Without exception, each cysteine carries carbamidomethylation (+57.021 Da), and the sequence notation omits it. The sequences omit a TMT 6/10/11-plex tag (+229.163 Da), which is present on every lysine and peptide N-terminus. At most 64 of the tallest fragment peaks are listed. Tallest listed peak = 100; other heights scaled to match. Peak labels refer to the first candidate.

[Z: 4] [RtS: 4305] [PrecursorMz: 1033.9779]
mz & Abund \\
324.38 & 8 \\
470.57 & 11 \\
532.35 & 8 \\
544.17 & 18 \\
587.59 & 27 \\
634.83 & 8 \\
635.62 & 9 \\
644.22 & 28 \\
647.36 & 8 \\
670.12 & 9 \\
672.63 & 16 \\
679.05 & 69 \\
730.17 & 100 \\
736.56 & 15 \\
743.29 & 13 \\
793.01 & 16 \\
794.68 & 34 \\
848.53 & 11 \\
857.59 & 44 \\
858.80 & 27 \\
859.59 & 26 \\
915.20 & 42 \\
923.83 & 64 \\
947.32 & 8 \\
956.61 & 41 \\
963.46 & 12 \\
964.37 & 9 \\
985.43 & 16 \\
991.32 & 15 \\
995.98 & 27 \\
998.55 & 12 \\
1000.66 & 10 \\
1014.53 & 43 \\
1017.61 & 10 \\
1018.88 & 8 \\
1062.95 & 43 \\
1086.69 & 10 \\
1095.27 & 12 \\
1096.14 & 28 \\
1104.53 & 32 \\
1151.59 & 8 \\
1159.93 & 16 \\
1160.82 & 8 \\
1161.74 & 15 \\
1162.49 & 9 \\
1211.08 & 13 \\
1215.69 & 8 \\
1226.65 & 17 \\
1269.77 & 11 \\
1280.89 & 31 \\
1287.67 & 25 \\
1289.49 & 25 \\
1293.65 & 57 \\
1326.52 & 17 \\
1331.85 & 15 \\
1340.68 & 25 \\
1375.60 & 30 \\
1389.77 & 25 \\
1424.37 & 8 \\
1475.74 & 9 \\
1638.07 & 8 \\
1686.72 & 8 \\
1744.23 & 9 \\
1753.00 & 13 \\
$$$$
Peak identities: {"y2 +RK": 532.35, "y3 +D": 647.36, "y3^2": 324.38, "y10^2": 679.05, "y11^2 +D": 736.56, "y12^2 +I": 793.01, "y13^2 +E": 857.59, "y14^2 +D": 915.20, "b3 +GVK": 743.29, "b5^2 +PV": 470.57, "b6 +F": 1086.69, "b6^2": 544.17, "b7^2 +S": 587.59, "b8^2 +I": 644.22, "b9^2 +G": 672.63, "b10^2 +D": 730.17, "b11^2 +E": 794.68, "b13^2 +EE": 923.83, "b19^2": 1331.85, "b27^2": 1744.23, "y6-NH3": 947.32, "y15-H3PO4^2": 956.61, "y18-H3PO4^2": 1159.93, "y26-H2O^2": 1638.07, "b16-H3PO4^2": 1104.53, "b17-H3PO4^2": 1161.74, "y16^2 or b15^2": 1062.95, "y9 or b8-NH3": 1269.77, "y22^2 or b21-NH3^2": 1424.37}
Shortlist:
- GVKPVFSIGDEEEYDT(ph)DEIDSSSMSDDDRK (likely, 80%)
- GVKPVFSIGDEEEY(ph)DTDEIDSSSMSDDDRK (unlikely, 10%)
- GVKPVFS(ph)IGDEEEYDTDEIDSSSMSDDDRK (unlikely, 5%)
The doubt is over which residue is modified.
From protein: TBC1 domain family member 23 (TBC1D23, Q9NUY8)
Measured neutral mass: 4131.882 Da

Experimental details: organism=Homo sapiens. Recorded for this sample: strain: HEK293T; material: cells; extract: phosphopeptide enrichment (Fe-NTA); fraction: 6. enzyme=trypsin. Recorded with CID fragmentation (instrument: Orbitrap Fusion Lumos). Fragment m/z values are accurate only to about 0.5.